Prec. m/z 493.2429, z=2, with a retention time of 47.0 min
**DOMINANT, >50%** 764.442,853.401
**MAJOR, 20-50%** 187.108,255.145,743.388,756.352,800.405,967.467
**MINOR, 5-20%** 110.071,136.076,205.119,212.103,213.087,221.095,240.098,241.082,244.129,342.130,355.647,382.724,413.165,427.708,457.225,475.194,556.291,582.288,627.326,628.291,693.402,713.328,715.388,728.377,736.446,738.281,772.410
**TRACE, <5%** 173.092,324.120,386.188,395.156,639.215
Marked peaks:
255.145  y2+
386.188  y3+
457.225  y4+
556.291  y5+
627.326  y6+
728.377  y7+
240.098  b2-H2O+
241.082  b2-NH3+
342.130  b3-NH3+
413.165  b4-NH3+
582.288  b6-H2O+
713.328  b7-H2O+
110.071  immonium H
Proposed peptides:
  QETAVAMHV [high, 99%]
Calculated monoisotopic mass: 984.4699 Da; Precursor mass error: +1.4 ppm; Share of listed intensity explained: 24%; Cleavages seen: 6 of 8; Source protein: AT-rich interactive domain-containing protein 1A (ARID1A, O14497); Protein's organism: Homo sapiens; Neutral mass: 984.471 Da

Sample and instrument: The analysed material came from Homo sapiens. Recorded for this sample: material: primary tumor tissue (large intestine); clinical group: mucinous adenocarcinoma; extract: HLA class I peptides (W6/32 immunoprecipitation). Undigested sample; no protease applied. Spectrometer: Orbitrap Ascend.